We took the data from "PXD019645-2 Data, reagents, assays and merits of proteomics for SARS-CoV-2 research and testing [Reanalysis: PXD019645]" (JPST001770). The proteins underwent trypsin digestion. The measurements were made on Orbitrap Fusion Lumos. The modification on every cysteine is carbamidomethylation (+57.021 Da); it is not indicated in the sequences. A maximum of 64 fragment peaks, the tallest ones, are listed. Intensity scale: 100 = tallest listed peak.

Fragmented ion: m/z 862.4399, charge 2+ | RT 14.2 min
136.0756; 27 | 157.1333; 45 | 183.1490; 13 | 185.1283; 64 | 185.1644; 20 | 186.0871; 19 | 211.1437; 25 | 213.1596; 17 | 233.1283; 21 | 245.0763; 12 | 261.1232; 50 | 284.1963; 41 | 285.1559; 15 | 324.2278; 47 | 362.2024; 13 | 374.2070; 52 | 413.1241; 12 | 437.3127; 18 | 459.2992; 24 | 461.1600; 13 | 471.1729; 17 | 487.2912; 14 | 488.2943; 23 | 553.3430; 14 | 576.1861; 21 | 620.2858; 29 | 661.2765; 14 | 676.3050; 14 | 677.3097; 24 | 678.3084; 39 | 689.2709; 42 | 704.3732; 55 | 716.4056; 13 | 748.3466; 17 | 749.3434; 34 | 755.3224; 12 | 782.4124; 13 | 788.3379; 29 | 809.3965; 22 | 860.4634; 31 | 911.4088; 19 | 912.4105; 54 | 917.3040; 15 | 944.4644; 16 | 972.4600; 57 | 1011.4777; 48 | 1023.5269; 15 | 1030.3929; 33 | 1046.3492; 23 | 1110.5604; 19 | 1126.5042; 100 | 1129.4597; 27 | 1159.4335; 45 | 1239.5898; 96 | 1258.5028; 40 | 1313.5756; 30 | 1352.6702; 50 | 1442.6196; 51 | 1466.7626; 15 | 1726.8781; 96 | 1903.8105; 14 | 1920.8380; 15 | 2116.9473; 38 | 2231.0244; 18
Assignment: YPLLLDVYAGPCSQK 0.90
Formula: C79H122N18O23S
Explained intensity: 11%
Matched peaks:
136.0756 Y immonium
233.1283 a2
261.1232 b2
362.2024 y3
374.2070 b3
459.2992 a4
487.2912 b4
676.3050 y6